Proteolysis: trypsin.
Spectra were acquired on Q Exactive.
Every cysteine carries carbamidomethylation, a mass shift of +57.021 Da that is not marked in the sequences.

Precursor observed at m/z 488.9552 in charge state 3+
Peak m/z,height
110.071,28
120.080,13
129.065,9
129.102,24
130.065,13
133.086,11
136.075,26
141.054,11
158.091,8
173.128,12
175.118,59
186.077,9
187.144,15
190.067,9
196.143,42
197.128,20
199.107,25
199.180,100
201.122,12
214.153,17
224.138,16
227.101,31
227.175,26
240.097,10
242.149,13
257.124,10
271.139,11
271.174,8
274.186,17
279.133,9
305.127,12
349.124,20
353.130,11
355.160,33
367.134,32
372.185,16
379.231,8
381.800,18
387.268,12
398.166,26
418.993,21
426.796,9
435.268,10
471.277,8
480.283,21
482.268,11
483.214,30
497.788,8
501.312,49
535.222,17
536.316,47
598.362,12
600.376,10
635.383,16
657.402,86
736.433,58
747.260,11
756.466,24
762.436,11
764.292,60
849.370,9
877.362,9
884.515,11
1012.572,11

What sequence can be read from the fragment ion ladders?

The uncharged mass of the precursor at m/z 488.9552 (3+) is 1463.844 Da.

The y series goes from the C-terminus, and its starting value is water plus a proton (19.018):
y1 175.118: +156.100 = R
y2 274.186: +99.068 = V
y3 387.268: +113.082 = L/I
y4 501.312: +114.044 = N
y5 600.376: +99.064 = V
y6 657.402: +57.026 = G
y7 756.466: +99.064 = V
y8 884.515: +128.049 = Q
y9 1012.572: +128.057 = Q
Delta mass, final y ion to intact peptide (MH+): 452.28 = a gap of unknown composition

What the steps support is (452.28 Da)QQVGVNLVR; they leave the rest open. Any L could be I.

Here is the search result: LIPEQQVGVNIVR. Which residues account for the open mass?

452.28: LIPE, 452.263 by calculation
Calculated mass 1463.846 Da; observed 1463.844 Da.

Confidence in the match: 0.99
Peaks accounted for:
175.118: y1
274.186: y2
387.268: y3
501.312: y4
600.376: y5
657.402: y6
756.466: y7
884.515: y8
1012.572: y9
227.175: b2
158.091: y1-NH3
199.180: a2
271.139: int(GVN)
355.160: int(PEQ)
483.214: int(PEQQ)
Further peaks fit a co-eluting peptide: QLTVTFLR, 2+, precursor 489.29. Ions: b2 242.149, y3 435.268, y4 536.316, y5 635.383, y6 736.433